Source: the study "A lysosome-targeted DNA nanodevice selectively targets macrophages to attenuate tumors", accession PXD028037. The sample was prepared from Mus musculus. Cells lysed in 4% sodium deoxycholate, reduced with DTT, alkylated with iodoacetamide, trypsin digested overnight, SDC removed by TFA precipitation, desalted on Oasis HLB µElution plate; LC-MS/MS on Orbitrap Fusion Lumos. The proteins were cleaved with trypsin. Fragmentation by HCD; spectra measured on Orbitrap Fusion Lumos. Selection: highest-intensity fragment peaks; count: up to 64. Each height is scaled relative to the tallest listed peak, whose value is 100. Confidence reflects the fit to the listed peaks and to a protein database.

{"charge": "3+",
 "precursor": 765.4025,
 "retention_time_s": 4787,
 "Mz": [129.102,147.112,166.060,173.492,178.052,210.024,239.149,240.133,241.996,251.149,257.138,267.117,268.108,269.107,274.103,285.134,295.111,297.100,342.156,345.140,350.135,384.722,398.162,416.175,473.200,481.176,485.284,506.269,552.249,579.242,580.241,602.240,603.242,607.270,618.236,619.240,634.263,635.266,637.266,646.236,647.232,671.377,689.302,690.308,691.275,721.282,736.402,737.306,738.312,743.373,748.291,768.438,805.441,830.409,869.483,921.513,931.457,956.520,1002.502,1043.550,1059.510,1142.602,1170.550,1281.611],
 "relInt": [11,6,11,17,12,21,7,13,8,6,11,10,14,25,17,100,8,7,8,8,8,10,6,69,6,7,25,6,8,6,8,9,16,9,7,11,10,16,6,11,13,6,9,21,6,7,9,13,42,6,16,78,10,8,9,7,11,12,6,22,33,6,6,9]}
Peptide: QKPTGIGAPAAC[Carbamidomethyl]VSSTPSVPAAAR
P(correct): 90%
Alternatives: n/a
PTMs: carbamidomethylation on C12
Error: +0.4 ppm
Bond coverage: 7 of 23
Protein: Symplekin (Sympk, Q80X82)
Location: 1173-1196
Measured neutral mass: 2293.186 Da
Stretches of unproven order: Q1-A10, A11-V13, S18-V19, P20-R24
Labelled peaks: [(768.438, "y8"), (485.284, "y5"), (1043.550, "y11"), (240.133, "b2-NH3"), (956.520, "y10"), (384.722, "y8²⁺"), (736.402, "b8-NH3"), (869.483, "y9"), (239.149, "b2-H2O"), (921.513, "b10"), (671.377, "y7")]